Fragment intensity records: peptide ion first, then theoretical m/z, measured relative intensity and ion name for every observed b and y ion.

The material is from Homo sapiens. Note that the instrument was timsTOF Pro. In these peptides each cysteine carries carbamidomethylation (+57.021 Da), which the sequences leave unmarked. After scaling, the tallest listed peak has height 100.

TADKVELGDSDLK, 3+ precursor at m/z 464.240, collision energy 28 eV
-----
260.197 (43%) y2
416.214 (100%) b4
462.256 (27%) y4
515.282 (47%) b5
552.301 (37%) y10^2
577.283 (50%) y5
634.304 (33%) y6
644.325 (21%) b6
645.333 (41%) y12^2
747.388 (4%) y7
757.409 (27%) b7
876.431 (20%) y8
975.499 (25%) y9
-----

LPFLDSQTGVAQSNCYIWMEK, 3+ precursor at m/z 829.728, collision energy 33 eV
-----
358.213 (63%) b3
407.196 (75%) y3
471.297 (30%) b4
515.230 (66%) y7^2
586.324 (68%) b5
593.275 (100%) y4
615.768 (46%) y9^2
673.356 (27%) b6
679.797 (46%) y10^2
706.359 (30%) y5
715.316 (82%) y11^2
801.414 (13%) b7
869.423 (52%) y6
902.462 (25%) b8
959.483 (52%) b9
1029.453 (24%) y7
1058.552 (43%) b10
1129.589 (55%) b11
1143.496 (24%) y8
1230.528 (29%) y9
-----

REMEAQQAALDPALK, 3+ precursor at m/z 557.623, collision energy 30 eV
-----
417.191 (48%) b3
428.287 (100%) y4
543.314 (90%) y5
546.234 (10%) b4
563.317 (44%) y11^2
617.271 (35%) b5
656.398 (38%) y6
727.435 (84%) y7
745.330 (63%) b6
798.472 (85%) y8
873.388 (61%) b7
-----

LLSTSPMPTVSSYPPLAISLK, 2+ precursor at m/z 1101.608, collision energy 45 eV
-----
347.229 (58%) y3
502.287 (88%) b5
531.350 (100%) y5
730.380 (51%) b7
741.487 (34%) y7
838.540 (70%) y8
1001.603 (34%) y9
1027.549 (84%) b10
1088.635 (50%) y10
1114.581 (29%) b11
1175.667 (19%) y11
1472.836 (31%) y14
-----

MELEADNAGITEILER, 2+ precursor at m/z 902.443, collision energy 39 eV
-----
261.090 (62%) b2
304.162 (41%) y2
374.174 (100%) b3
417.246 (61%) y3
503.217 (59%) b4
530.330 (77%) y4
574.254 (33%) b5
659.372 (85%) y5
689.281 (62%) b6
760.420 (41%) y6
803.324 (24%) b7
873.504 (47%) y7
874.361 (37%) b8
930.525 (67%) y8
931.383 (16%) b9
1001.563 (37%) y9
1044.467 (45%) b10
1115.605 (35%) y10
1230.632 (55%) y11
1301.670 (42%) y12
1387.641 (17%) b13
1430.712 (23%) y13
-----

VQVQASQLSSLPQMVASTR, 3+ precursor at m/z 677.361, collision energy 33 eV
-----
228.134 (28%) b2
276.167 (20%) y2
327.203 (18%) b3
363.199 (16%) y3
434.236 (48%) y4
445.232 (35%) y8^2
455.261 (10%) b4
501.774 (14%) y9^2
526.298 (49%) b5
533.304 (45%) y5
588.806 (19%) y11^2
613.330 (32%) b6
664.345 (51%) y6
709.377 (35%) y13^2
741.389 (32%) b7
792.403 (11%) y7
854.473 (20%) b8
889.456 (100%) y8
901.975 (15%) y17^2
941.505 (9%) b9
1002.540 (13%) y9
1028.537 (14%) b10
1089.572 (15%) y10
1141.621 (16%) b11
1176.604 (8%) y11
-----

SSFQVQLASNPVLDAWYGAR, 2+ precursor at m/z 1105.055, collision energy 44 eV
-----
303.178 (81%) y3
322.140 (43%) b3
450.198 (62%) b4
466.241 (85%) y4
549.267 (45%) b5
652.320 (23%) y5
677.325 (32%) b6
723.357 (46%) y6
790.409 (73%) b7
838.384 (82%) y7
861.446 (58%) b8
948.479 (48%) b9
951.468 (54%) y8
1050.537 (13%) y9
1062.521 (41%) b10
1147.589 (68%) y10
1159.574 (100%) b11
1258.643 (48%) b12
1261.632 (31%) y11
1348.664 (40%) y12
1660.844 (27%) y15
-----

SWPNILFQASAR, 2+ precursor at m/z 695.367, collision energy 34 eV
-----
404.225 (83%) y4
532.284 (100%) y5
679.352 (100%) y6
792.436 (64%) y7
905.520 (69%) y8
1116.616 (90%) y10
-----

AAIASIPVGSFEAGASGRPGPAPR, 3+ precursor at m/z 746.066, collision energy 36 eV
-----
256.166 (22%) b3
327.203 (21%) b4
343.209 (28%) y3
414.235 (31%) b5
447.749 (29%) y9^2
511.778 (18%) y11^2
527.319 (25%) b6
547.297 (35%) y12^2
594.336 (17%) y6
728.868 (19%) y15^2
757.379 (15%) y16^2
806.913 (21%) y17^2
855.440 (100%) y18^2
911.982 (22%) y19^2
955.498 (48%) y20^2
991.016 (5%) y21^2
1047.558 (12%) y22^2
1093.586 (13%) y12
-----